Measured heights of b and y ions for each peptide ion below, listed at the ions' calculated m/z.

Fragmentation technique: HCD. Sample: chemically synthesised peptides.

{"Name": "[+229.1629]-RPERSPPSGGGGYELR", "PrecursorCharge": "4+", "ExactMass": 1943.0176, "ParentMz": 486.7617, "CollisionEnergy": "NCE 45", "mz": [175.119,193.639,256.827,285.838,288.203,290.658,306.687,318.189,319.169,347.680,350.540,379.551,384.738,386.271,398.558,417.246,417.565,428.254,436.572,455.579,476.780,483.324,525.306,568.822,580.309,597.333,612.367,625.844,637.330,654.354,682.865,694.352,731.358,751.373,779.884,808.395,895.427,992.480,1089.532], "ab": [100,12,35,3,100,5,12,12,1,12,9,4,15,16,8,59,9,1,14,8,3,3,3,4,19,4,12,5,23,15,15,19,1,18,1,27,28,14,4], "annotation": ["y1","b1²⁺","b4³⁺","b5³⁺","y2","y4²⁺","b3²⁺","b6³⁺","y5²⁺","y6²⁺","b7³⁺","b8³⁺","b4²⁺","b1","b9³⁺","y3","b10³⁺","b5²⁺","b11³⁺","b12³⁺","b6²⁺","b2","b7²⁺","b8²⁺","y4","b9²⁺","b3","b10²⁺","y5","b11²⁺","b12²⁺","y6","y14²⁺","y7","y15²⁺","y8","y9","y10","y11"]}

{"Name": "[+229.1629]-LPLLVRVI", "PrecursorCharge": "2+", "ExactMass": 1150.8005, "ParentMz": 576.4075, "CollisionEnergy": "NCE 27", "mz": [231.170,343.254,387.271,405.284,461.326,486.340,510.860,553.391,599.424,666.475,712.508,765.544,809.561], "ab": [5,100,2,2,37,2,22,5,2,9,2,6,81], "annotation": ["y2","b1","y3","y7²⁺","b6²⁺","y4","b7²⁺","b3","y5","b4","y6","b5","y7"]}

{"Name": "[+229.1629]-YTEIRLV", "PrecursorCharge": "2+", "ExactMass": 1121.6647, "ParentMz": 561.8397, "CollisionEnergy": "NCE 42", "mz": [118.086,231.170,387.271,393.234,446.758,494.281,500.355,503.300,623.324,629.398,730.446,736.408], "ab": [5,15,7,23,21,27,48,2,100,4,12,20], "annotation": ["y1","y2","y3","b1","b5²⁺","b2","y4","b6²⁺","b3","y5","y6","b4"]}

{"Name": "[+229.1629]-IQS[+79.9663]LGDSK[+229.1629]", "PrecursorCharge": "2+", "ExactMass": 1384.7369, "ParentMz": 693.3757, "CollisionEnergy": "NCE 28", "mz": [343.254,376.276,463.308,471.313,578.335,748.440,808.417,915.439,923.444], "ab": [43,14,100,29,7,33,3,4,20], "annotation": ["b1","y1","y2","b2","y3","y5","b5","y6","b6"]}

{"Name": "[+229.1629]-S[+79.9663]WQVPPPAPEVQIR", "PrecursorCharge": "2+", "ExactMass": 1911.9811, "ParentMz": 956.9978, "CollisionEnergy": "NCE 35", "mz": [175.119,288.203,397.169,416.262,503.788,515.330,552.314,711.306,741.425,810.375,812.462,909.515,1006.568,1103.621,1202.689,1330.748,1516.827], "ab": [8,2,14,2,3,9,3,17,7,20,1,7,15,100,9,3,5], "annotation": ["y1","y2","b1","y3","y9²⁺","y4","y10²⁺","b3","y6","b4","y7","y8","y9","y10","y11","y12","y13"]}

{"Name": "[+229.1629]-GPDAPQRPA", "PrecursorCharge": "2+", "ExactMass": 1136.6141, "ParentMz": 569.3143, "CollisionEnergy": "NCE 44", "mz": [187.108,287.192,343.209,384.244,471.267,476.264,499.271,568.320,570.308,639.357,667.361,754.384,795.420,851.437], "ab": [29,18,5,2,4,10,100,19,57,62,2,2,8,3], "annotation": ["y2","b1","y3","b2","y4","b7²⁺","b3","y5","b4","y6","b5","y7","b6","y8"]}

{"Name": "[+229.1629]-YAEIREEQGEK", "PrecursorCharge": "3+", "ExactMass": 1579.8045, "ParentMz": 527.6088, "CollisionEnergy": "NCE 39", "mz": [147.113,276.155,333.177,393.234,431.753,438.215,461.235,464.271,494.757,496.274,560.795,590.278,593.313,594.796,624.825,653.335,706.397,717.857], "ab": [68,8,15,20,15,2,6,28,68,16,77,3,88,3,47,92,8,100], "annotation": ["y1","y2","y3","b1","b5²⁺","y7²⁺","y4","b2","y8²⁺","b6²⁺","b7²⁺","y5","b3","y10²⁺","b8²⁺","b9²⁺","b4","b10²⁺"]}

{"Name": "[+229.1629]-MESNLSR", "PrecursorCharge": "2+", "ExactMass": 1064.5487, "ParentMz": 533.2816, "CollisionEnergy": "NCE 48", "mz": [175.119,262.151,361.211,375.235,490.253,576.310,577.285,691.328,705.353], "ab": [100,15,37,10,46,19,42,58,10], "annotation": ["y1","y2","b1","y3","b2","y5","b3","b4","y6"]}

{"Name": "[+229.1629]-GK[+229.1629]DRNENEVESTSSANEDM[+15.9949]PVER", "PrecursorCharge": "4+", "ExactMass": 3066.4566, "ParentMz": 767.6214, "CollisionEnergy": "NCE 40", "mz": [175.119,250.645,304.162,380.242,386.893,403.230,424.907,458.292,467.921,500.283,500.944,515.314,543.958,572.969,579.835,606.651,636.857,647.318,701.378,750.912,759.477,762.345,815.433,858.949,909.473,952.989,996.505,1005.431,1076.468,1401.749], "ab": [54,8,17,17,6,10,12,4,63,87,30,7,71,27,12,4,20,25,100,40,20,18,77,29,12,7,8,11,4,4], "annotation": ["y1","y4²⁺","y2","b3²⁺","b6³⁺","y3","b7³⁺","b4²⁺","b8³⁺","y4","b9³⁺","b5²⁺","b10³⁺","b11³⁺","b6²⁺","b12³⁺","b7²⁺","y5","b8²⁺","b9²⁺","b3","y6","b10²⁺","b11²⁺","b12²⁺","b13²⁺","b14²⁺","y8","y9","b8"]}

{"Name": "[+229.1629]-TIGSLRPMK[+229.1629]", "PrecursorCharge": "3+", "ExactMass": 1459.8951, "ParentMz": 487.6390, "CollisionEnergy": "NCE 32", "mz": [302.688,331.218,376.276,429.274,444.302,501.323,507.316,509.307,543.321,565.849,588.355,604.369,701.440], "ab": [29,8,29,75,8,12,12,8,4,17,38,100,12], "annotation": ["y3²⁺","b1","y1","b6²⁺","b2","b3","y2","y7²⁺","b8²⁺","y8²⁺","b4","y3","b5"]}

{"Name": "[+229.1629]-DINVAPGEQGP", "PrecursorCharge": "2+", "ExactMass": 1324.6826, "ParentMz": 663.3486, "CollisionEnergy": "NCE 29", "mz": [116.071,173.092,301.151,345.197,458.281,487.215,572.324,584.267,655.305,671.393,742.430,839.482,896.504,1025.547,1153.605,1210.627], "ab": [15,21,10,6,4,2,10,42,5,30,100,1,3,12,9,3], "annotation": ["y1","y2","y3","b1","b2","y5","b3","y6","y7","b4","b5","b6","b7","b8","b9","b10"]}